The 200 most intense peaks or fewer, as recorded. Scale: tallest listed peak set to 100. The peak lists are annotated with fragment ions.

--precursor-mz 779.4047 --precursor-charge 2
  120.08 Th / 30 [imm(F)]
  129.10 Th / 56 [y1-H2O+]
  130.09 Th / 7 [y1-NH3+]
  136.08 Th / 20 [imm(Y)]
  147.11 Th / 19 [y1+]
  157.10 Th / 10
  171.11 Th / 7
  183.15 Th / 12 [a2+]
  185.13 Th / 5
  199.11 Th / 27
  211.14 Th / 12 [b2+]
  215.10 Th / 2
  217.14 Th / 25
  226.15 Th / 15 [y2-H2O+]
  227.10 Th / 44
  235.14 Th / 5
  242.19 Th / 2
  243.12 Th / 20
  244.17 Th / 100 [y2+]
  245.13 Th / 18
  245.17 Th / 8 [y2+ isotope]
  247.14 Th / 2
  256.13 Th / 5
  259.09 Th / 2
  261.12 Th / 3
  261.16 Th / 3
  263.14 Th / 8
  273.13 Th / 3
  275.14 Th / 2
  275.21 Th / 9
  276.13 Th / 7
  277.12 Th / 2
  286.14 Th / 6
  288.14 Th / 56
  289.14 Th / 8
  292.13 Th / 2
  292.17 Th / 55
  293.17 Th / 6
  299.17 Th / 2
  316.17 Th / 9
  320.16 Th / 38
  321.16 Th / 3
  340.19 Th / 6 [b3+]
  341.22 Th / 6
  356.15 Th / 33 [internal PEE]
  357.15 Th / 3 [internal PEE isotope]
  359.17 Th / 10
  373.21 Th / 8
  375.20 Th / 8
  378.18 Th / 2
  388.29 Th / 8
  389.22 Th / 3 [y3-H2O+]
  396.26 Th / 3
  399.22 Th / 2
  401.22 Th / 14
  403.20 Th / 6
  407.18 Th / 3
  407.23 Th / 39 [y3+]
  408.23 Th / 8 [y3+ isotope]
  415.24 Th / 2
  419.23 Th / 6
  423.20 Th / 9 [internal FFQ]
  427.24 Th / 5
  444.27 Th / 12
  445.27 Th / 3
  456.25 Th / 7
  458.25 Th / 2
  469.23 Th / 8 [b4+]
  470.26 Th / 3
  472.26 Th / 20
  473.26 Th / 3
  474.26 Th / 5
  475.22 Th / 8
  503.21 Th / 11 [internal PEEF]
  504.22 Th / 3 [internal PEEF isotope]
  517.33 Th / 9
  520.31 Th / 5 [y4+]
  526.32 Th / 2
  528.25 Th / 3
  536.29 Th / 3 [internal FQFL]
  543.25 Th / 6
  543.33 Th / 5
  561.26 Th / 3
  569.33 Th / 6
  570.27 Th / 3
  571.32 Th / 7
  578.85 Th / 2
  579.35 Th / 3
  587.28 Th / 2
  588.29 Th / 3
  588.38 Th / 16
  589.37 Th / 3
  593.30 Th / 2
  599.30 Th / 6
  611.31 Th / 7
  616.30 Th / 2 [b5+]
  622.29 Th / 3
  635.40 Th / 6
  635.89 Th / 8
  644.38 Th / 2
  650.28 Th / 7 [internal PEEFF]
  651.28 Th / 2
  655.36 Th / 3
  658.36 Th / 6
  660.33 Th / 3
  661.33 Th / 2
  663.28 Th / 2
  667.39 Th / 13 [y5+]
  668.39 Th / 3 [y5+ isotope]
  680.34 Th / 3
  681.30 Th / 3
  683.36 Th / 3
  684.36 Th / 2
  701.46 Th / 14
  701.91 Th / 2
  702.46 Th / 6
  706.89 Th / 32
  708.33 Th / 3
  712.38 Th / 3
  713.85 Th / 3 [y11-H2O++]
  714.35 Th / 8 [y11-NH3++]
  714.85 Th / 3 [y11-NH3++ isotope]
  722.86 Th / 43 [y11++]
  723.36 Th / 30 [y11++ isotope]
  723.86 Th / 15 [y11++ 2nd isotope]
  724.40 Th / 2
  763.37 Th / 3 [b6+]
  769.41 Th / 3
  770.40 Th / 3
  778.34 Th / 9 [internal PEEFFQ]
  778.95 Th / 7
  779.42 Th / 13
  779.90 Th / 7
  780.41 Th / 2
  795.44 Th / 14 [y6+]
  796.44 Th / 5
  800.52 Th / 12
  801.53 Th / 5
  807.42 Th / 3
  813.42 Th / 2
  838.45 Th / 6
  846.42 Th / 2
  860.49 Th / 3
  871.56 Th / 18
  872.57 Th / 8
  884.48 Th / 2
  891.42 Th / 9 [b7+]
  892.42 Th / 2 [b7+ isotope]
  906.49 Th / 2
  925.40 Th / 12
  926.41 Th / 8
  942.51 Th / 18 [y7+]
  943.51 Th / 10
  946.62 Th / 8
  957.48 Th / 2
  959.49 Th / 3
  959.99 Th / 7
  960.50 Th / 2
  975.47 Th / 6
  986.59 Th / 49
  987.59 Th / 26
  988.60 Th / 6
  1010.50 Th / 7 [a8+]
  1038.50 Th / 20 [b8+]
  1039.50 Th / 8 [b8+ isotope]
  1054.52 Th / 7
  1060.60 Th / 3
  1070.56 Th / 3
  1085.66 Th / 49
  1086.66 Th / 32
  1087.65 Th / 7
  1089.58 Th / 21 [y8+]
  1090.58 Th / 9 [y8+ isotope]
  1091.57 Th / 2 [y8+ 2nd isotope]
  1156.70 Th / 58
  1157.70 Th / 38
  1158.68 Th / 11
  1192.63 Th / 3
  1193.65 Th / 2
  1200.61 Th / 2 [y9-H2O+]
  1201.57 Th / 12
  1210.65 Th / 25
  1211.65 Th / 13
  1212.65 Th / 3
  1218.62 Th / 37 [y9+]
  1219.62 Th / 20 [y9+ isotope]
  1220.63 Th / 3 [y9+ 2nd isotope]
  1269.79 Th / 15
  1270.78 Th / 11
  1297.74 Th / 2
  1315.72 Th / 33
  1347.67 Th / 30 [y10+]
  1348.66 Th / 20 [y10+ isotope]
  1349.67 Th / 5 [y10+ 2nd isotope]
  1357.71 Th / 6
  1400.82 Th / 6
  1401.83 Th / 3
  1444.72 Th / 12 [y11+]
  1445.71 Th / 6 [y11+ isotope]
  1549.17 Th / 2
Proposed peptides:
* IPEEFFQFLYPK	secure, 99%
Molecular formula: C79H108N14O19
Calculated mass: 1556.7915 Da
Bonds covered: 11 of 11
Protein: ATP synthase peripheral stalk subunit b, mitochondrial (ATP5PB, P24539)
Residues: 59-70
Taxon: Homo sapiens
Neutral mass: 1556.795 Da
Order taken from the database: none

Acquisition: The sample comes from Homo sapiens. Frag. method: HCD.